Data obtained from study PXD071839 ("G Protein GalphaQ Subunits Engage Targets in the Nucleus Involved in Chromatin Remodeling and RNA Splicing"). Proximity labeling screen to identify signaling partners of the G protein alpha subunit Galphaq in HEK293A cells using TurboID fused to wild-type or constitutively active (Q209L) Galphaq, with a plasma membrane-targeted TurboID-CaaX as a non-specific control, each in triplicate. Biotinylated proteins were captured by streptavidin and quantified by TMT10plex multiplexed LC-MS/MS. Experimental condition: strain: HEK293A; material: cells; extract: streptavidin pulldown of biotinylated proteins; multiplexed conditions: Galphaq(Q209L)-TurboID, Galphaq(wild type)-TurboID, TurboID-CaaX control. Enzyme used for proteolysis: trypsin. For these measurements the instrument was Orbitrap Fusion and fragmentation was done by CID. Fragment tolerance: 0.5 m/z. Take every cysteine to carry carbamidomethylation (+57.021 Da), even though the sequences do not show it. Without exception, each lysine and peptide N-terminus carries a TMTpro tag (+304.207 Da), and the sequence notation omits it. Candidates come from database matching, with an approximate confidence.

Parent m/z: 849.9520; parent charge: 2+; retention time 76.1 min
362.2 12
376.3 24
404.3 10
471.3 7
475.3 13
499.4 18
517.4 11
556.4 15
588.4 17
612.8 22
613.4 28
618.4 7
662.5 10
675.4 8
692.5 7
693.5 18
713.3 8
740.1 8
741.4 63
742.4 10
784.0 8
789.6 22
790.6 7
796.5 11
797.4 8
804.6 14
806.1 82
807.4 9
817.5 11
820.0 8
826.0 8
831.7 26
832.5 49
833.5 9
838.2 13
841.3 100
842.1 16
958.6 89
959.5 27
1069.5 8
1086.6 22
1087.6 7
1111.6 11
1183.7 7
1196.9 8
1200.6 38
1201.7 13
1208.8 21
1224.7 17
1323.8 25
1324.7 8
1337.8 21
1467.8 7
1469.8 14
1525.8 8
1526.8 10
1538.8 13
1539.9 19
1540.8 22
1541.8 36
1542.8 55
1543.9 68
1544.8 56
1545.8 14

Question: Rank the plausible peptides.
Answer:
1. GHNQPCLLVGSGR | very strong

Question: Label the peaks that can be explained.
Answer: parent-H2O++ at 841.3, y9 at 958.6, b4 at 741.4, y11 at 1200.6, b3 at 613.4, y9 isotope at 959.5, b9 at 1323.8, y4 at 376.3, y10 at 1086.6, y12 at 1337.8, b2 at 499.4, b8 at 1224.7, y6 at 588.4, b7++ at 556.4, y11 isotope at 1201.7, y5 at 475.3, b1 at 362.2, b7 at 1111.6, b4 isotope at 742.4, b9++ at 662.5, a4 at 713.3, b9 isotope at 1324.7, y10-NH3 at 1069.5, y10 isotope at 1087.6, y11-NH3 at 1183.7, b11 at 1467.8

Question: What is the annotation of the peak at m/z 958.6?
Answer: m/z 958.6 corresponds to y9, i.e. the last 9 residues (PCLLVGSGR), charge 1+.

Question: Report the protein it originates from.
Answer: Multifunctional protein CAD (CAD, P27708), residues 275 to 287.

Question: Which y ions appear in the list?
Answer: y4, y5, y6, y9, y10, y11 and y12.